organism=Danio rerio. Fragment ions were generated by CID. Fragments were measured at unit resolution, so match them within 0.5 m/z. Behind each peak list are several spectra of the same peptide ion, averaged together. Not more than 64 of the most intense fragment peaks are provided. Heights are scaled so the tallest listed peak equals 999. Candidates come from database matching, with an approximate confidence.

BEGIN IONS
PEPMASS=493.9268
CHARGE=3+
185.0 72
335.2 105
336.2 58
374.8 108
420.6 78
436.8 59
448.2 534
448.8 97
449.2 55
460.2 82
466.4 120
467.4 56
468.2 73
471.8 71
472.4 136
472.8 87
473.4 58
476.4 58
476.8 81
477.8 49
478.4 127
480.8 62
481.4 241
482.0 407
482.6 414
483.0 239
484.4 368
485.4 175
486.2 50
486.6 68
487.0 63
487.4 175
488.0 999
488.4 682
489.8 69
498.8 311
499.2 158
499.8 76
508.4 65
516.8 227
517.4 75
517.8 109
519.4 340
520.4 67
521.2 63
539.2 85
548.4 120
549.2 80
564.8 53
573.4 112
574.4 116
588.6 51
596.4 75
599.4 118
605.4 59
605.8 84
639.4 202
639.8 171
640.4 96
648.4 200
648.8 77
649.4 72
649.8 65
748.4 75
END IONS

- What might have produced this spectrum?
  LASLVTM[+15.9949]TQALC[+57.0215]R - 0.99

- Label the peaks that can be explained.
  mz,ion
335.2,y(2)+
374.8,y(6)++
448.2,y(3)+
466.4,b(5)-H2O+
472.4,b(9)-H2O++
481.4,b(9)++
484.4,b(5)+
488.0,parent-H2O+++
498.8,y(8)++
516.8,b(10)++
519.4,y(4)+
520.4,y(4)+ 13C
548.4,y(9)++
573.4,b(11)++
648.4,y(11)++
748.4,y(6)+

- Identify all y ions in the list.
  y2, y3, y4, y6, y8, y9 and y11.

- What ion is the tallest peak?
  For m/z 488.0, the assignment is parent-H2O+++: the whole peptide after loss of water.

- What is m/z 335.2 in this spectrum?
  m/z 335.2 is assigned as y(2)+, that is, the last 2 residues (CR), charge 1+.